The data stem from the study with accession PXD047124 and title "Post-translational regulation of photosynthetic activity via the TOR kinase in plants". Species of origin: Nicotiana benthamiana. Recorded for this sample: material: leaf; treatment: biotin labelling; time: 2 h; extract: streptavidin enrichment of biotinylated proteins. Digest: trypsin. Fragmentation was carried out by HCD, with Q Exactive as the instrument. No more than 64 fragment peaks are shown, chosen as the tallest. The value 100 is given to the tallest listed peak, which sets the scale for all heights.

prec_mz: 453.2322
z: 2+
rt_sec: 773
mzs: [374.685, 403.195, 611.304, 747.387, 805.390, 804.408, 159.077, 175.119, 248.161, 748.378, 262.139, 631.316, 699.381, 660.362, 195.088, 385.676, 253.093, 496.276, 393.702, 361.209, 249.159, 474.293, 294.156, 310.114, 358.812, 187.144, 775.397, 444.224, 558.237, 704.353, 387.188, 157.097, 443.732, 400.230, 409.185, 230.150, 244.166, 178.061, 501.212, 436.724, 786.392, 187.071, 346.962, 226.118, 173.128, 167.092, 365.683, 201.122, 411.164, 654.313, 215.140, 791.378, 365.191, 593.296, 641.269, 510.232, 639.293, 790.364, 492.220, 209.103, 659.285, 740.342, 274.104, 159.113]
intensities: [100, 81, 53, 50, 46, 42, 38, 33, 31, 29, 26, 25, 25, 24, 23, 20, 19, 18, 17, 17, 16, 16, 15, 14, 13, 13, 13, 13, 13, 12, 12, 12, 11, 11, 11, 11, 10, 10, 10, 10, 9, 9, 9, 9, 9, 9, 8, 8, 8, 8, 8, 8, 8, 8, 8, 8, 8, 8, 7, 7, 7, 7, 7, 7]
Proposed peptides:
- TGSGELVDK [99%]
Formula: C37H64N10O16
Calculated mass: 904.4502 Da
Precursor mass error: -0.4 ppm
Explained intensity: 25%
Bond coverage: 6 of 8
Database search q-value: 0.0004
Neutral mass: 904.450 Da
Order not fixed by the main ion series: G4-E5, D8-K9
Interpreted peaks: 747.387 -> y7 | 804.408 -> y8 | 159.077 -> b2 | 262.139 -> y2 | 660.362 -> y6 | 393.702 -> y8-H2O^2+ | 361.209 -> y3 | 474.293 -> y4 | 444.224 -> parent-H2O^2+ | 387.188 -> internal-SGEL | 786.392 -> y8-H2O | 365.683 -> y7-NH3^2+ | 365.191 -> y7-H2O^2+ | 274.104 -> internal-SGE